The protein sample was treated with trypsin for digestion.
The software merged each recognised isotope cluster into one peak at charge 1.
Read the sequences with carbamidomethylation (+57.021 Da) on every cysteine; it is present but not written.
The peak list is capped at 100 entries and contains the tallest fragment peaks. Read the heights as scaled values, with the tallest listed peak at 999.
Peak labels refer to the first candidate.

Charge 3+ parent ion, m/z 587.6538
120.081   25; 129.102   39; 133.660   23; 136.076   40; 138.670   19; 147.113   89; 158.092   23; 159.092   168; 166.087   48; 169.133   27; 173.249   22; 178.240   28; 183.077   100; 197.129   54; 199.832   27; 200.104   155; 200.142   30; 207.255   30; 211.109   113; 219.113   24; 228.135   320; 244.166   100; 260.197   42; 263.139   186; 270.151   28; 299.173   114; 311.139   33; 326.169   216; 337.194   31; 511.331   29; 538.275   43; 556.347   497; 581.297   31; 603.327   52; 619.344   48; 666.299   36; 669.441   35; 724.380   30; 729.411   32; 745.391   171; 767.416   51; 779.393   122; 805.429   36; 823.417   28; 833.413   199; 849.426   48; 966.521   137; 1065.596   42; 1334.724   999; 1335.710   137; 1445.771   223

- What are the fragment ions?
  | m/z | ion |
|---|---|
| 147.113 | y1+ |
| 260.197 | y2+ |
| 556.347 | y5+ |
| 669.441 | y6+ |
| 966.521 | y8+ |
| 1065.596 | y9+ |
| 619.344 | y11++ |
| 1334.724 | y12+ |
| 767.416 | y14++ |
| 228.135 | b2+ |
| 299.173 | b3+ |
| 129.102 | y1-H2O+ |
| 1445.771 | y13-NH3+ |
| 211.109 | b2-NH3+ |
| 200.142 | a2+ |
| 200.104 | int. QA |

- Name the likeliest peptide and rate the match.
  1. VQAQPTAVCHIPQALK, 99%

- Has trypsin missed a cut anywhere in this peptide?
  No.